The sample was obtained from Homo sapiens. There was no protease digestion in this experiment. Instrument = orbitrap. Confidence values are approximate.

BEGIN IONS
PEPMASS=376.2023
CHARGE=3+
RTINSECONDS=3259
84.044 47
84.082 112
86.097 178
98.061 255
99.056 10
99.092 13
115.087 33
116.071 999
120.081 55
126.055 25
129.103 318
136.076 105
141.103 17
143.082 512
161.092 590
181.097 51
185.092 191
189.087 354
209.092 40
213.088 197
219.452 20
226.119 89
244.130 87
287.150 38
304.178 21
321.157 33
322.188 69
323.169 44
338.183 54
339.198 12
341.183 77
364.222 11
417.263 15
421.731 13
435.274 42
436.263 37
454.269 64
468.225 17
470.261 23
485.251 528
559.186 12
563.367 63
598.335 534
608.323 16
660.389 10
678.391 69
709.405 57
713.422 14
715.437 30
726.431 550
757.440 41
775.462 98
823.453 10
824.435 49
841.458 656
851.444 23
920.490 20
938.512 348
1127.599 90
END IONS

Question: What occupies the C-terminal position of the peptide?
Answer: Residue: tyrosine (Y).

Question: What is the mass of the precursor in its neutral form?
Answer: From (m/z − 1.00728) × 3 we get 1125.585 Da.

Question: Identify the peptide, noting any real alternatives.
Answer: STPDKIFRY - very high, 99%

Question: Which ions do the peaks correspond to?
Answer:
Imm-K-NH3 84.082
Imm-L/I 86.097
Imm-F 120.081
Imm-Y 136.076
a2 161.092
internal-PD-CO 185.092
b2 189.087
internal-PD 213.088
internal-DK 244.130
internal-FR 304.178
y2-NH3 321.157
y2 338.183
internal-PDK 341.183
internal-IFR 417.263
internal-PDKI 454.269
y3-NH3 468.225
y3 485.251
y4 598.335
y5-NH3 709.405
y5 726.431
internal-PDKIFR 757.440
y6-H2O 823.453
y6-NH3 824.435
y6 841.458
y7 938.512

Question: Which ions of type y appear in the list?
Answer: y2, y3, y4, y5, y6 and y7.

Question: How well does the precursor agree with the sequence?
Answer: From the calculated m/z, 376.2012, an error of +2.8 ppm follows.

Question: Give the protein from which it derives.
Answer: Calcium uptake protein 1, mitochondrial (MICU1, Q9BPX6), residues 122 to 130.